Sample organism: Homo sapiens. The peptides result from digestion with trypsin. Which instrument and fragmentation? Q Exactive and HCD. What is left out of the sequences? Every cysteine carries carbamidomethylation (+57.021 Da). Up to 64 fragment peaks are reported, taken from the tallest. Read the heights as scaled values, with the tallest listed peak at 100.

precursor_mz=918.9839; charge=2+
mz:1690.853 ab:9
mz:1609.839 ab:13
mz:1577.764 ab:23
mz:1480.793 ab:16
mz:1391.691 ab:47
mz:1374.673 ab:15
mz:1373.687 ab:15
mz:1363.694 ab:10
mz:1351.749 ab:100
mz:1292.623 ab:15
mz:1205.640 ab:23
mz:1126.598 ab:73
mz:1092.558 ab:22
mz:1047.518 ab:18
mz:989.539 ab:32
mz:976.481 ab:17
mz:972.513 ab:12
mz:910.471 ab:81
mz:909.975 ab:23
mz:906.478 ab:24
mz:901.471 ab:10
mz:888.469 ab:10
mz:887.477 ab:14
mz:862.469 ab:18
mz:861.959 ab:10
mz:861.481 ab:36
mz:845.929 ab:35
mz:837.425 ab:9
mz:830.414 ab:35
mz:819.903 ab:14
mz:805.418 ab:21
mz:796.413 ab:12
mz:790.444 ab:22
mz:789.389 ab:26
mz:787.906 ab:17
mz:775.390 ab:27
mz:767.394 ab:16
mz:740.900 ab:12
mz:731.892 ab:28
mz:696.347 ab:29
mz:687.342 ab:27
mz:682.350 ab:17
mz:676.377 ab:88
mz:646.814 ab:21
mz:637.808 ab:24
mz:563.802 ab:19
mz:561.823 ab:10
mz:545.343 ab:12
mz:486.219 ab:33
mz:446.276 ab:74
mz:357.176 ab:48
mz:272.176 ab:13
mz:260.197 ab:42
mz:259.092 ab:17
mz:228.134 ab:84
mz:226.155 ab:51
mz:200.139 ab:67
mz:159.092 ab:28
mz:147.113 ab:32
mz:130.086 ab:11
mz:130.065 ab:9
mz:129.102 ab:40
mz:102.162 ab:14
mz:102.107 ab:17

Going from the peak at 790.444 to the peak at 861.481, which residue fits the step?
The observed gap, 71.037, agrees with the residue mass of alanine (A), 71.037.

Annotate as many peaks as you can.
- y1 +K, 147.113
- y2 +L, 260.197
- y3 +W, 446.276
- y4 +V, 545.343
- y7 +SGT, 790.444
- y8 +A, 861.481
- y9 +Q, 989.539
- y10 +H, 1126.598
- y10^2+, 563.802
- y12 +PK, 1351.749
- y12^2+, 676.377
- y13 +E, 1480.793
- y13^2+, 740.900
- y14 +E, 1609.839
- y14^2+, 805.418
- y15^2+ +L, 861.959
- b2 +NL, 228.134
- b3 +E, 357.176
- b4 +E, 486.219
- b8, 976.481
- b9 +A, 1047.518
- b12 +SGT, 1292.623
- b12^2+, 646.814
- b13 +V, 1391.691
- b13^2+, 696.347
- b14 +W, 1577.764
- b14^2+, 789.389
- b15 +L, 1690.853
- b15^2+, 845.929
- y1-H2O, 129.102
- y1-NH3, 130.086
- y9-NH3, 972.513
- y13-H2O^2+, 731.892
- y14-H2O^2+, 796.413
- b7-H2O, 830.414
- b12-H2O^2+, 637.808
- b13-H2O, 1373.687
- b13-NH3, 1374.673
- b13-H2O^2+, 687.342
- a2, 200.139
- a13, 1363.694
- prec-H2O^2+, 909.975
- prec-NH3^2+, 910.471
- int. PK, 226.155
- int. EE, 259.092
- imm. W, 159.092
- y15^2+ M+1, 862.469

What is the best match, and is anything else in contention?
NLEEPKHQASGTVWLK 0.99

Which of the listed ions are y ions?
y1, y2, y3, y4, y7, y8, y9, y10, y12, y13, y14 and y15.